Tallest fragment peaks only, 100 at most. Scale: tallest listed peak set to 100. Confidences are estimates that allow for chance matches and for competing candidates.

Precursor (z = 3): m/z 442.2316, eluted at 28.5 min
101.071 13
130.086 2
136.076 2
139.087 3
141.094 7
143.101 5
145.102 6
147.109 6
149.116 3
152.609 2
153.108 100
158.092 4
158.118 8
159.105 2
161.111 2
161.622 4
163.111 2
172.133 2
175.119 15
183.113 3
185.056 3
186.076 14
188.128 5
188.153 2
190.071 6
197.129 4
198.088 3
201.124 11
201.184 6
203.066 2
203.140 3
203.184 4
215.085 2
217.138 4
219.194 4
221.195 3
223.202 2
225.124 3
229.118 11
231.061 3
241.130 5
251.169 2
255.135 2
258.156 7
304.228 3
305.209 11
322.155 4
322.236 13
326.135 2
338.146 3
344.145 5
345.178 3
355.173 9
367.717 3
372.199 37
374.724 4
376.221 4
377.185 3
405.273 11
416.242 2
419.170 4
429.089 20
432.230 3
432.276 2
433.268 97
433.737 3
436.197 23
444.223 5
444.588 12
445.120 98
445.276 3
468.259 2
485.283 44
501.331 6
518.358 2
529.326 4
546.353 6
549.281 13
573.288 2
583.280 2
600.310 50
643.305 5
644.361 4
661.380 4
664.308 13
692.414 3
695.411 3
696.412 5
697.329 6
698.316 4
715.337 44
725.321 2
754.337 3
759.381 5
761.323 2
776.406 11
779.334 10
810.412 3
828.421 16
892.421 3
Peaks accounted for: {"immonium Q": 101.071, "y(1)-NH3": 158.092, "y(1)": 175.119, "y(2)-CH4SO": 258.156, "tag ion": 305.209, "y(2)": 322.155, "internal LDD": 344.145, "y(3)-CH4SO": 372.199, "a(1)": 405.273, "y(3)-NH3": 419.170, "b(1)": 433.268, "y(3)": 436.197, "y(4)-CH4SO": 485.283, "a(2)": 518.358, "b(2)-NH3": 529.326, "b(2)": 546.353, "y(4)": 549.281, "y(5)-CH4SO": 600.310, "b(3)-NH3": 644.361, "b(3)": 661.380, "y(5)": 664.308, "y(6)-CH4SO": 715.337, "b(4)-NH3": 759.381, "y(6)-H2O": 761.323, "b(4)": 776.406, "y(6)": 779.334, "y(7)-CH4SO": 828.421, "y(7)": 892.421}
Peptide: (itraq8)-QLDDLNM(ox)R, high, 99%
Formula: C47[13C]7H93N16[15N]O19S; Precursor mass error: -2.2 ppm; Matched intensity: 48%; Backbone bonds with an ion: 7 of 7; Observed mass: 1323.673 Da

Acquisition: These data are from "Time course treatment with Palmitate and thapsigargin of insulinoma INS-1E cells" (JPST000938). Sampled organism(s): Rattus rattus. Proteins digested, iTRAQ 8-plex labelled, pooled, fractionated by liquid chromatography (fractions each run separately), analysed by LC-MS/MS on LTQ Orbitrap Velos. Sample details: material: INS-1E insulinoma cells; strain: INS-1E. Proteins were proteolysed with trypsin. The measurements used LTQ Orbitrap Velos as the mass spectrometer and HCD for fragmentation.